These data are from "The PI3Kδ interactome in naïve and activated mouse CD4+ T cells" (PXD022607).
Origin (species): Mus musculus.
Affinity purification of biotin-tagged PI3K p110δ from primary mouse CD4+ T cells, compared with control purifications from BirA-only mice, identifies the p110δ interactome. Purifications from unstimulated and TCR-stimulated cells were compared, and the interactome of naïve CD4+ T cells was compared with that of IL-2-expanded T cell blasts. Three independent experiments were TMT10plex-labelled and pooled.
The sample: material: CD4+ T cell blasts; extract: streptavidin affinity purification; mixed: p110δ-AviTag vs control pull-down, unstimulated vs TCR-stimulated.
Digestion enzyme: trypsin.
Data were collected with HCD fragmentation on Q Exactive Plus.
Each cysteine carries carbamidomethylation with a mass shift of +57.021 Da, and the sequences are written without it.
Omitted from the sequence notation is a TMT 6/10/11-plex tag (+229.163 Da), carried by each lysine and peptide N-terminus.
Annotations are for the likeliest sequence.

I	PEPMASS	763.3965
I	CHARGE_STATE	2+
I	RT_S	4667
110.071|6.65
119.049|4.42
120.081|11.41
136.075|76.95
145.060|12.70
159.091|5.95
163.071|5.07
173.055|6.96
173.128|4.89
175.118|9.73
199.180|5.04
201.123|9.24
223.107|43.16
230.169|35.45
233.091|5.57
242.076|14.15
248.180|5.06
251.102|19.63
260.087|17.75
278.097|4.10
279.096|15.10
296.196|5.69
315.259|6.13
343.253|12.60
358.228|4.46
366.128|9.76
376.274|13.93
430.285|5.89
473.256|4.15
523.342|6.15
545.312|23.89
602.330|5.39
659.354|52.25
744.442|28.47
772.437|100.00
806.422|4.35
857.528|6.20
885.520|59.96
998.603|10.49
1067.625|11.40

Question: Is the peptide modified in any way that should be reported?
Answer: No, there is none to report.

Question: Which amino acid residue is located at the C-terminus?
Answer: Serine, i.e. S.

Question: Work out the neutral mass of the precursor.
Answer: The value is 1524.778 Da, the product of (m/z − 1.00728) and 2.

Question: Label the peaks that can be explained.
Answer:
immonium Y	136.075
y2-H2O	145.060
y2	163.071
int DG	173.055
int LS-CO	173.128
int LS	201.123
int SY-CO	223.107
intact tag	230.169
int SY-H2O	233.091
int SY	251.102
y3-H2O	260.087
y3	278.097
int YD	279.096
a1	315.259
b1	343.253
int SYD	366.128
b2	430.285
b3	545.312
b4	602.330
b5	659.354
a6	744.442
b6	772.437
a7	857.528
b7	885.520
b8	998.603
b9-H2O	1067.625

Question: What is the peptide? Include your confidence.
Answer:
  LSDGGLLLSYDGS, probability 99%

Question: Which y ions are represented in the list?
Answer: y2 and y3.

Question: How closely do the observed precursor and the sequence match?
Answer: With a calculated m/z of 763.4010, the error comes to -5.9 ppm.

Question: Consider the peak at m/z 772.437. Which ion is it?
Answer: The signal at m/z 772.437 corresponds to b6, namely the first 6 residues (LSDGGL), charge 1+.

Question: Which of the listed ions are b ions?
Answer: b1, b2, b3, b4, b5, b6, b7 and b8.